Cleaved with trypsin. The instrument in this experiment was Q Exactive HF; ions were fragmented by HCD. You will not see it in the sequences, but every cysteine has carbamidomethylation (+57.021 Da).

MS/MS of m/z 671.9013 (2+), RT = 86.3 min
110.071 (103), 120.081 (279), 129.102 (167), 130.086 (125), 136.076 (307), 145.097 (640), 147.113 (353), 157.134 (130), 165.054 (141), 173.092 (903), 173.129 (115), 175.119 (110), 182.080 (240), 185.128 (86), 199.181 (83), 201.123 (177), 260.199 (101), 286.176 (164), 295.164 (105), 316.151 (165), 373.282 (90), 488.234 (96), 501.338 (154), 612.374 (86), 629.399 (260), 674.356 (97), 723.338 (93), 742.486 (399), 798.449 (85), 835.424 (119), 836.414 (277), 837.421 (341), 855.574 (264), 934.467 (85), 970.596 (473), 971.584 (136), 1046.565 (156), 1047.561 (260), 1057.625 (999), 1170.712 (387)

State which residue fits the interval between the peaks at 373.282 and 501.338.
That is a gap of 128.056, so it matches glutamine (Q) (residue mass 128.059).

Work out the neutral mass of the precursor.
Result 1341.788 Da; calc: (m/z − 1.00728) × 2.

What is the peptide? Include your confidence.
TALSDLLQQLLK (secure, 99%)

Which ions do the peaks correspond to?
1057.625 y9
173.092 b2
145.097 a2
970.596 y8
742.486 y6
1170.712 y10
147.113 y1
855.574 y7
629.399 y5
201.123 internal LS
129.102 y1-H2O
316.151 internal LSD
286.176 b3
501.338 y4
157.134 internal AL-CO
130.086 y1-NH3
173.129 internal LS-CO
260.199 y2
488.234 b5
373.282 y3
185.128 internal AL
612.374 y5-NH3